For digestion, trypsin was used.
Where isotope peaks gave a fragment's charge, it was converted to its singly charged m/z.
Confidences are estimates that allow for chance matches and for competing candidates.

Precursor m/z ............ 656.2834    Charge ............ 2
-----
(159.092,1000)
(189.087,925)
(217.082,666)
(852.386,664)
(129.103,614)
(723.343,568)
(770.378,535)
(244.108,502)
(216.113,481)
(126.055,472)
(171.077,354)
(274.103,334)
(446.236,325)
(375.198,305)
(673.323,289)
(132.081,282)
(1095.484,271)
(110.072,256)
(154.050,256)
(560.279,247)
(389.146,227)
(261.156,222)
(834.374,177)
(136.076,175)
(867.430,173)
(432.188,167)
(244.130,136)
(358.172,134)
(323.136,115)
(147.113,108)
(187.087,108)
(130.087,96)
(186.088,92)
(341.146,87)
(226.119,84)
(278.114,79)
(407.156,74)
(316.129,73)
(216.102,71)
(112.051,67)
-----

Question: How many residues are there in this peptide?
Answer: The peptide is 11 residues long.

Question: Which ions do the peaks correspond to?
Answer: 129.103 -> y1-H2O, 130.087 -> y1-NH3, 136.076 -> imm(Y), 147.113 -> y1, 159.092 -> imm(W), 186.088 -> int NA, 189.087 -> a2, 216.113 -> int GW-CO, 217.082 -> b2, 244.108 -> int GW, 244.130 -> y2-NH3, 261.156 -> y2, 274.103 -> b3, 278.114 -> int YN, 316.129 -> int WE, 358.172 -> y3-NH3, 375.198 -> y3, 389.146 -> int EYN-H2O, 407.156 -> int EYN, 446.236 -> y4, 560.279 -> y5, 723.343 -> y6, 834.374 -> y7-H2O, 852.386 -> y7, 1095.484 -> y9

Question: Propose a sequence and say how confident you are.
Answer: SEGWEYNANNK
Match confidence: near certain

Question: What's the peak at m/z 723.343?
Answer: m/z: 723.343 | Ion: y6 | Description: the last 6 residues (YNANNK), charge 1+

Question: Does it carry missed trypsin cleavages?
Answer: None.